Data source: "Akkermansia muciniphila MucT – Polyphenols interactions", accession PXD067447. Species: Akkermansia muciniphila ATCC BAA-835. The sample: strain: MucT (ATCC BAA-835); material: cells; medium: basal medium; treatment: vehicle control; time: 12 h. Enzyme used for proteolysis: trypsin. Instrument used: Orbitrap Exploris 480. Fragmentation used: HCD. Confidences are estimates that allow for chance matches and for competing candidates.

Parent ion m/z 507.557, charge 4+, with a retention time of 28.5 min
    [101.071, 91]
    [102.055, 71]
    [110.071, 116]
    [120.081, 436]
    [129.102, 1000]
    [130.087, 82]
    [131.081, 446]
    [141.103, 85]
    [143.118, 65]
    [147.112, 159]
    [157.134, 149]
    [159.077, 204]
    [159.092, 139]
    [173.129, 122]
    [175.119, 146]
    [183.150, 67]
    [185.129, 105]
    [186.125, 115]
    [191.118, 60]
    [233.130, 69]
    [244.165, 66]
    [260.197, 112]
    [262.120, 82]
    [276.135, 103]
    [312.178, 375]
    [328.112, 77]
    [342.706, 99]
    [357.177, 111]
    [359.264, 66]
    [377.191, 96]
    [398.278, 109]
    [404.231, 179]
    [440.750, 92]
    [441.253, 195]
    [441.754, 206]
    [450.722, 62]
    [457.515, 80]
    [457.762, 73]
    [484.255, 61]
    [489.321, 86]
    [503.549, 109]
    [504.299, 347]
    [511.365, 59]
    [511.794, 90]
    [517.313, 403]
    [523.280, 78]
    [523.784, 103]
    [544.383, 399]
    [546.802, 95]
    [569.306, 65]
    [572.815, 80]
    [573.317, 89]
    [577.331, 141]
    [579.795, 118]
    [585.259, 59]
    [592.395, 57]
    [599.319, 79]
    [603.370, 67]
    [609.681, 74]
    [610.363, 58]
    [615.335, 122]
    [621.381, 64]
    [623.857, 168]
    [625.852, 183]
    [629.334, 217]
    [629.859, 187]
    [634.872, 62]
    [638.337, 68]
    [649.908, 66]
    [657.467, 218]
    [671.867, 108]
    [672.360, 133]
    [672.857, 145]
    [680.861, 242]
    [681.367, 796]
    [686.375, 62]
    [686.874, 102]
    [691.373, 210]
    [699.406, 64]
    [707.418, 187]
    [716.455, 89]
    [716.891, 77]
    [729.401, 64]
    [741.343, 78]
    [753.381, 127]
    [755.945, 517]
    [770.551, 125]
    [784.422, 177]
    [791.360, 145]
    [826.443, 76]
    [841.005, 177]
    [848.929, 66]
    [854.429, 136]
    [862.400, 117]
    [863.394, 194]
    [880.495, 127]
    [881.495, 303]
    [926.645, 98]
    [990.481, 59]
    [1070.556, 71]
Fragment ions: 147.11 -> y1 | 260.20 -> y2 | 359.26 -> y3 | 544.38 -> y5 | 657.47 -> y6 | 770.55 -> y7 | 926.65 -> y9 | 592.40 -> y11 2+ | 649.91 -> y12 2+ | 707.42 -> y13 2+ | 755.95 -> y14 2+ | 504.30 -> y14 3+ | 841.01 -> y16 2+ | 404.23 -> b4 | 517.31 -> b5 | 729.40 -> b7 | 579.80 -> b11 2+ | 629.33 -> b12 2+ | 129.10 -> y1-H2O | 130.09 -> y1-NH3 | 826.44 -> b16-NH3 2+ | 489.32 -> a5 | 276.14 -> int(AFG) | 328.11 -> int(PDD) | 398.28 -> int(KGVL) | 102.06 -> immonium E | 120.08 -> immonium F
Hits:
* KAFGLPDDEKGVLIGKVLK (90%)
Mods: none | Share of listed intensity explained: 37% | Backbone bonds with an ion: 14 of 18 | Protein: 2-alkenal reductase (Amuc_0669, B2UPX1) | Protein positions: 270-288 | Species: Akkermansia muciniphila | Precursor neutral mass: 2026.199 Da